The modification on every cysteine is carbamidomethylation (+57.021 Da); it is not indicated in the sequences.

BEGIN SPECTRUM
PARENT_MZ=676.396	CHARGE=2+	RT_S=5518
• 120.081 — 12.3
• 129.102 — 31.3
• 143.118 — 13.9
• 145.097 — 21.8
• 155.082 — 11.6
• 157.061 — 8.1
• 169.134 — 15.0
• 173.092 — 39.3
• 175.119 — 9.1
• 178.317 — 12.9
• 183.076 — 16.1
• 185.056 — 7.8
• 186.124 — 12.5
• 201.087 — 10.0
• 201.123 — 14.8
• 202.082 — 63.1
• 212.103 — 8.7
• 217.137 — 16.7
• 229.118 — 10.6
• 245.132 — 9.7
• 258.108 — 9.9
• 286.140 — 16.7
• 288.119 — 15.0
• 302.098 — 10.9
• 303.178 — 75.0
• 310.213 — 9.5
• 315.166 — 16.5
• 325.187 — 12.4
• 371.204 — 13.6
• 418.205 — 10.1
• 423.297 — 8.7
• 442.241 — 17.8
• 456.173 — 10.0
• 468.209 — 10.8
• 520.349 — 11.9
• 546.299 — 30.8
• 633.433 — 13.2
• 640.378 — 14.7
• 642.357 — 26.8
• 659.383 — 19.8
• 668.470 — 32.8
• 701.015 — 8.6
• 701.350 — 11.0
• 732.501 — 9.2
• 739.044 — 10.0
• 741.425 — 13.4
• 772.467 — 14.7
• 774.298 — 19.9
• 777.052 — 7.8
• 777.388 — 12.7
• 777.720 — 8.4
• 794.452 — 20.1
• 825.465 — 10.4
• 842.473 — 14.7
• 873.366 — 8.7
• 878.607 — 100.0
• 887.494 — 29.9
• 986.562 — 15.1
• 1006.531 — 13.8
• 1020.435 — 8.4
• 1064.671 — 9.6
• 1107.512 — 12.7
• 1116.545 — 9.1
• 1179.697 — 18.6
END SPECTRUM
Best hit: TADGEPLPVIIVK - 0.90
Modified residues: none | Theoretical neutral mass: 1350.7759 Da | Matched intensity: 31% | Backbone bonds with an ion: 4 of 12 | Order not shown by the fragments: T1-A2, G4-E5, P6-L7, P8-K13
Fragment assignments: y_6 at 668.470; y_8 at 878.607; y_10 at 1064.671; y_11 at 1179.697; b_2 at 173.092; b_3 at 288.119; y_1-18 at 129.102; b_2-18 at 155.082; b_5-18 at 456.173; a_2 at 145.097; internal DGE at 302.098; internal LPV at 310.213; internal LPVI at 423.297; internal PLPVI at 520.349; internal PLPVII at 633.433
Likely also present: EAGLDLDGKDEHGQTFVDLIKDQR [z=4] - y_1 at 175.119; b_2 at 201.087; b_3 at 258.108; y_2 at 303.178; y_3 at 418.205; y_4 at 546.299; y_5 at 659.383; y_6 at 772.467; y_7 at 887.494; y_8 at 986.562

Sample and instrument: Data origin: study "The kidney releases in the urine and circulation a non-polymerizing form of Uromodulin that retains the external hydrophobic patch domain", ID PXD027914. Digestion was done with trypsin. For these spectra the fragmentation method was HCD.